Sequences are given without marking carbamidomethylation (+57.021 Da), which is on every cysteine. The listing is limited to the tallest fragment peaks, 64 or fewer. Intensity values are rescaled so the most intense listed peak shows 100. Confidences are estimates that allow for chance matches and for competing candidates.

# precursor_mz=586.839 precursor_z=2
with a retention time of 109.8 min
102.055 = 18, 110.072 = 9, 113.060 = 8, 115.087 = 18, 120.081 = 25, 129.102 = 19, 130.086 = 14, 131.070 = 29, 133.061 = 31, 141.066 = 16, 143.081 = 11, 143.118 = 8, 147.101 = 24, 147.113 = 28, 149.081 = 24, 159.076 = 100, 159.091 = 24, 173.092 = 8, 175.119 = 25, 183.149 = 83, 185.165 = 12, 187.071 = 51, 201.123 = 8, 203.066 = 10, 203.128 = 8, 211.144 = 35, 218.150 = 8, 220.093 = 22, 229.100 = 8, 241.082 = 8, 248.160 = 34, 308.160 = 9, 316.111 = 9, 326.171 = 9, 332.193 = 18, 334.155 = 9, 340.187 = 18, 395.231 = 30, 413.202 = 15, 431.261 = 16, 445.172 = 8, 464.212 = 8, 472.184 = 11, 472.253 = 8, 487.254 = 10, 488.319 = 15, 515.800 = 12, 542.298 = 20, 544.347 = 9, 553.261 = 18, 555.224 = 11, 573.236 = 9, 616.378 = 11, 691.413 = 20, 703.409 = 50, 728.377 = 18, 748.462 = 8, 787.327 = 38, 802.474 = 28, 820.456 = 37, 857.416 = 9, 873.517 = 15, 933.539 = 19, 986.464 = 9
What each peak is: y7 at 820.456; y1 at 147.113; imm(F) at 120.081; y6 at 691.413; y8 at 933.539; y1-H2O at 129.102; imm(E) at 102.055; y3 at 332.193; a2 at 115.087; y4 at 431.261; y1-NH3 at 130.086; y9²⁺ at 515.800; b2 at 143.081; y5 at 544.347; y2-NH3 at 201.123; y2 at 218.150
Suggested sequence: AAPLEFIVNAK
Probability correct: 0.99
Mods: none; Molecular formula: C55H89N13O15; Theoretical neutral mass: 1171.6601 Da; Matched intensity: 22%; Backbone bonds with an ion: 9 of 10; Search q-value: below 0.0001; Precursor neutral mass: 1171.663 Da; Residues the ladder does not order: none

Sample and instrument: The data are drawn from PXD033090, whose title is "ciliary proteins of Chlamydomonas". Biological source: Chlamydomonas reinhardtii. The sample: strain: 21gr (CC-1690, mt+); genotype: wild type; material: cilia. The enzyme used for digestion was trypsin. Mass spectrometer: Q Exactive HF. Fragmentation method: HCD.